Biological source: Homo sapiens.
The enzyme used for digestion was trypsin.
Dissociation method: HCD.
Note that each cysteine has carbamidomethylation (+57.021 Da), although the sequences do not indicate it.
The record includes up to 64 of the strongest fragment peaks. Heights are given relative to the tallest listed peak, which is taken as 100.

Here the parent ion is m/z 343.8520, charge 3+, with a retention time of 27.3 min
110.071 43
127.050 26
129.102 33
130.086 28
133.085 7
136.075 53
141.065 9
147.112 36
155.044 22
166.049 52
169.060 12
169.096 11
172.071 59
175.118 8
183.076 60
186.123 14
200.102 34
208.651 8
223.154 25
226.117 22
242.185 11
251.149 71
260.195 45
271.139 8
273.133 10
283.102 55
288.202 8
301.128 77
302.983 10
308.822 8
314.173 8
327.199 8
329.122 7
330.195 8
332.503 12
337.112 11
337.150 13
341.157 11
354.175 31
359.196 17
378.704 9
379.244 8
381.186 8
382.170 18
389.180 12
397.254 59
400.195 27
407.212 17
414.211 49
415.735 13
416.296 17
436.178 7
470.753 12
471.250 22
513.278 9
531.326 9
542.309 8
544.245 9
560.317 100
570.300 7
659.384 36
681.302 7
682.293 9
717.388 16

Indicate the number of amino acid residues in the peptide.
Residues: 9.

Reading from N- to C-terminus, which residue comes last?
That is lysine (K).

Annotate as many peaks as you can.
m/z 110.071: immonium H
m/z 129.102: y1-H2O
m/z 130.086: y1-NH3
m/z 136.075: immonium Y
m/z 147.112: y1
m/z 183.076: b2-NH3
m/z 200.102: b2
m/z 242.185: y2-H2O
m/z 260.195: y2
m/z 271.139: internal GNV
m/z 330.195: y5 2+
m/z 378.704: y6-NH3 2+
m/z 379.244: y3-H2O
m/z 397.254: y3
m/z 400.195: internal VYH
m/z 407.212: y7-NH3 2+
m/z 414.211: internal YHL
m/z 513.278: internal VYHL
m/z 542.309: y4-H2O
m/z 560.317: y4
m/z 659.384: y5

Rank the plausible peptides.
AQGNVYHLK - 0.99

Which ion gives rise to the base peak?
The peak at m/z 560.317 is y4: the last 4 residues (YHLK), charge 1+.

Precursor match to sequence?
The deviation from the calculated m/z of 343.8541 is -6.0 ppm.